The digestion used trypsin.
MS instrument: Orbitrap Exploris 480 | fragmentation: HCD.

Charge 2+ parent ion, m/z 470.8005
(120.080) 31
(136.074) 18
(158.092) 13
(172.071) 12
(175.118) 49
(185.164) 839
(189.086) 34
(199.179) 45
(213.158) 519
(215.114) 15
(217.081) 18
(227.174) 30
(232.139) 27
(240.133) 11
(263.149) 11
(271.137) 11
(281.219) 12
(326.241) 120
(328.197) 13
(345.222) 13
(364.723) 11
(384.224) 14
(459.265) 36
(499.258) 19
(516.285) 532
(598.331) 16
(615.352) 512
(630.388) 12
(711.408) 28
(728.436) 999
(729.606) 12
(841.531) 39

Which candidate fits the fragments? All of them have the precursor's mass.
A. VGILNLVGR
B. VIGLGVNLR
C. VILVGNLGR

VILVGNLGR (C).

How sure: 0.99
Peak annotations:
| m/z | ion |
|---|---|
| 158.092 | y(1)-NH3+ |
| 172.071 | int(GN) |
| 175.118 | y(1)+ |
| 185.164 | a(2)+ |
| 199.179 | int(IL-CO) |
| 213.158 | b(2)+ |
| 215.114 | y(2)-NH3+ |
| 227.174 | int(IL) |
| 232.139 | y(2)+ |
| 271.137 | int(VGN) |
| 326.241 | b(3)+ |
| 328.197 | y(3)-NH3+ |
| 345.222 | y(3)+ |
| 364.723 | y(7)++ |
| 384.224 | int(LVGN) |
| 459.265 | y(4)+ |
| 499.258 | y(5)-NH3+ |
| 516.285 | y(5)+ |
| 598.331 | y(6)-NH3+ |
| 615.352 | y(6)+ |
| 711.408 | y(7)-NH3+ |
| 728.436 | y(7)+ |